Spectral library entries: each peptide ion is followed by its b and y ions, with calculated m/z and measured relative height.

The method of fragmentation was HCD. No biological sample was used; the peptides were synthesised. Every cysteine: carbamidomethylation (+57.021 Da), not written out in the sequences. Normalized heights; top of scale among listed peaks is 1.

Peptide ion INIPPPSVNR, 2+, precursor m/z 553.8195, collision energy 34
ion 175.119: 0.10 (y1)
ion 228.134: 0.68 (b2)
ion 286.661: 0.07 (y5++)
ion 335.188: 0.42 (y6++)
ion 341.218: 0.03 (b3)
ion 383.714: 0.45 (y7++)
ion 388.230: 0.01 (y3)
ion 475.262: 0.02 (y4)
ion 572.315: 0.21 (y5)
ion 669.368: 0.31 (y6)
ion 766.421: 1.00 (y7)
ion 879.505: 0.07 (y8)
ion 993.548: 0.01 (y9)

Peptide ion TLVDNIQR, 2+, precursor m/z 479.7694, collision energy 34
ion 175.119: 0.30 (y1)
ion 215.139: 0.34 (b2)
ion 303.178: 0.06 (y2)
ion 314.207: 0.01 (b3)
ion 416.262: 0.04 (y3)
ion 530.305: 0.37 (y4)
ion 645.331: 0.55 (y5)
ion 744.400: 1.00 (y6)
ion 857.484: 0.04 (y7)

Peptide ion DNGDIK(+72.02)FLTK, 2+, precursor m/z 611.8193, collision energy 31
ion 147.113: 0.91 (y1)
ion 230.077: 0.49 (b2)
ion 248.160: 0.44 (y2)
ion 287.099: 0.30 (b3)
ion 361.245: 0.48 (y3)
ion 402.126: 0.13 (b4)
ion 411.260: 0.09 (y6++)
ion 508.313: 0.37 (y4)
ion 708.429: 1.00 (y5)
ion 715.326: 0.02 (b6)
ion 821.513: 0.57 (y6)
ion 936.540: 0.26 (y7)
ion 993.562: 0.46 (y8)

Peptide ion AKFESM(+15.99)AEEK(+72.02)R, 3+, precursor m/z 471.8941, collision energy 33
ion 175.119: 0.36 (y1)
ion 200.139: 0.17 (b2)
ion 252.642: 0.01 (y3++)
ion 282.145: 0.01 (b5++)
ion 347.208: 0.07 (b3)
ion 355.663: 0.04 (b6++)
ion 375.235: 0.63 (y2)
ion 476.250: 0.07 (b4)
ion 504.278: 1.00 (y3)
ion 563.282: 0.15 (b5)
ion 620.282: 0.01 (b10++)
ion 633.320: 0.83 (y4)
ion 671.819: 0.03 (y10++)
ion 704.357: 0.90 (y5)
ion 710.318: 0.11 (b6)
ion 781.355: 0.06 (b7)
ion 851.393: 0.02 (y6)
ion 938.425: 0.05 (y7)
ion 1067.467: 0.02 (y8)
ion 1214.536: 0.01 (y9)

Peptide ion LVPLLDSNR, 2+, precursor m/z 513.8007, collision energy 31
ion 175.119: 0.21 (y1)
ion 213.160: 0.14 (b2)
ion 289.162: 0.02 (y2)
ion 310.213: 0.02 (b3)
ion 359.198: 0.01 (y6++)
ion 376.194: 0.17 (y3)
ion 407.725: 1.00 (y7++)
ion 457.259: 0.02 (y8++)
ion 491.221: 0.27 (y4)
ion 604.305: 0.75 (y5)
ion 717.389: 0.34 (y6)
ion 814.442: 0.63 (y7)
ion 852.483: 0.01 (b8)
ion 913.510: 0.03 (y8)

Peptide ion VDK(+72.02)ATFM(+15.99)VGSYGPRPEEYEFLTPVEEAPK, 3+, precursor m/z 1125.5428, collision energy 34
ion 147.113: 0.29 (y1)
ion 244.166: 0.76 (y2)
ion 315.203: 0.18 (y3)
ion 415.219: 0.68 (b3)
ion 444.245: 0.27 (y4)
ion 486.256: 0.16 (b4)
ion 573.288: 0.14 (y5)
ion 769.409: 0.46 (y7)
ion 870.457: 0.17 (y8)
ion 1126.050: 1.00 (y19++)

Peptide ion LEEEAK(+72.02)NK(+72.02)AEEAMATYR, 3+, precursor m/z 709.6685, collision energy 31
ion 175.119: 1.00 (y1)
ion 243.134: 0.61 (b2)
ion 321.157: 0.22 (y5++)
ion 338.182: 0.08 (y2)
ion 439.230: 0.29 (y3)
ion 510.267: 0.62 (y4)
ion 521.237: 0.01 (y9++)
ion 543.769: 0.06 (b8++)
ion 641.308: 0.46 (y5)
ion 708.330: 0.02 (b11++)
ion 712.345: 0.37 (y6)
ion 743.849: 0.04 (b12++)
ion 772.372: 0.11 (b6)
ion 841.387: 0.53 (y7)
ion 886.415: 0.09 (b7)
ion 970.430: 0.28 (y8)
ion 1041.467: 0.25 (y9)

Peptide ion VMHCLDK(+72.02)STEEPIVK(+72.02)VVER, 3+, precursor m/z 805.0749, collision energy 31
ion 175.119: 0.75 (y1)
ion 202.119: 0.01 (y3++)
ion 231.116: 0.05 (b2)
ion 304.162: 0.04 (y2)
ion 351.711: 0.10 (y5++)
ion 368.175: 0.12 (b3)
ion 401.245: 0.11 (y6++)
ion 403.230: 0.35 (y3)
ion 457.787: 0.04 (y7++)
ion 502.298: 0.46 (y4)
ion 506.313: 0.43 (y8++)
ion 570.835: 0.04 (y9++)
ion 635.356: 0.01 (y10++)
ion 641.290: 0.01 (b5)
ion 702.414: 0.40 (y5)
ion 729.396: 0.01 (y12++)
ion 801.483: 0.54 (y6)
ion 914.567: 0.11 (y7)
ion 1011.620: 1.00 (y8)
ion 1092.054: 0.01 (y17++)
ion 1140.662: 0.16 (y9)
ion 1144.513: 0.08 (b9)

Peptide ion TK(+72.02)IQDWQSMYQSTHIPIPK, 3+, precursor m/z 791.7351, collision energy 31
ion 147.113: 0.44 (y1)
ion 244.166: 1.00 (y2)
ion 272.160: 0.14 (b4++)
ion 302.171: 0.91 (b2)
ion 352.726: 0.03 (y6++)
ion 357.250: 0.04 (y3)
ion 403.250: 0.05 (y7++)
ion 415.255: 0.24 (b3)
ion 446.766: 0.03 (y8++)
ion 454.302: 0.32 (y4)
ion 486.743: 0.04 (b7++)
ion 530.259: 0.07 (b8++)
ion 543.314: 0.08 (b4)
ion 592.327: 0.12 (y10++)
ion 657.847: 0.05 (y11++)
ion 658.341: 0.14 (b5)
ion 701.363: 0.18 (y12++)
ion 704.445: 0.02 (y6)
ion 765.393: 0.09 (y13++)
ion 805.493: 0.02 (y7)
ion 844.420: 0.06 (b6)
ion 858.432: 0.15 (y14++)
ion 892.525: 0.14 (y8)
ion 915.946: 0.10 (y15++)
ion 960.451: 0.02 (b15++)
ion 979.975: 0.03 (y16++)
ion 1020.584: 0.05 (y9)
ion 1036.517: 0.12 (y17++)
ion 1059.510: 0.04 (b8)
ion 1065.520: 0.04 (b17++)
ion 1183.647: 0.03 (y10)
ion 1190.551: 0.02 (b9)
ion 1314.688: 0.03 (y11)
ion 1401.719: 0.12 (y12)

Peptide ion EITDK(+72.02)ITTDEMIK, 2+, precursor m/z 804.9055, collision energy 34
ion 147.113: 0.54 (y1)
ion 243.134: 0.30 (b2)
ion 260.197: 0.15 (y2)
ion 391.237: 0.15 (y3)
ion 459.209: 0.04 (b4)
ion 520.280: 0.21 (y4)
ion 635.307: 0.14 (y5)
ion 659.325: 0.08 (b5)
ion 736.355: 0.28 (y6)
ion 740.384: 0.14 (y12++)
ion 837.402: 1.00 (y7)
ion 873.456: 0.10 (b7)
ion 950.486: 0.58 (y8)
ion 1150.602: 0.17 (y9)
ion 1265.629: 0.18 (y10)
ion 1366.677: 0.30 (y11)
ion 1462.698: 0.10 (b12)

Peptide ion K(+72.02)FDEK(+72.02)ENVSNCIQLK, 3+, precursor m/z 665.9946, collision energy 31
ion 147.113: 1.00 (y1)
ion 260.197: 0.54 (y2)
ion 348.192: 0.53 (b2)
ion 388.255: 0.29 (y3)
ion 396.692: 0.05 (b5++)
ion 461.214: 0.40 (b6++)
ion 463.219: 0.52 (b3)
ion 501.340: 0.31 (y4)
ion 518.235: 0.07 (b7++)
ion 567.769: 0.57 (b8++)
ion 592.261: 0.57 (b4)
ion 602.803: 0.03 (y10++)
ion 611.285: 0.04 (b9++)
ion 702.861: 0.02 (y11++)
ion 775.413: 0.08 (y6)
ion 792.377: 0.28 (b5)
ion 804.864: 0.03 (b12++)
ion 824.896: 0.17 (y13++)
ion 921.420: 0.25 (b6)
ion 961.514: 0.06 (y8)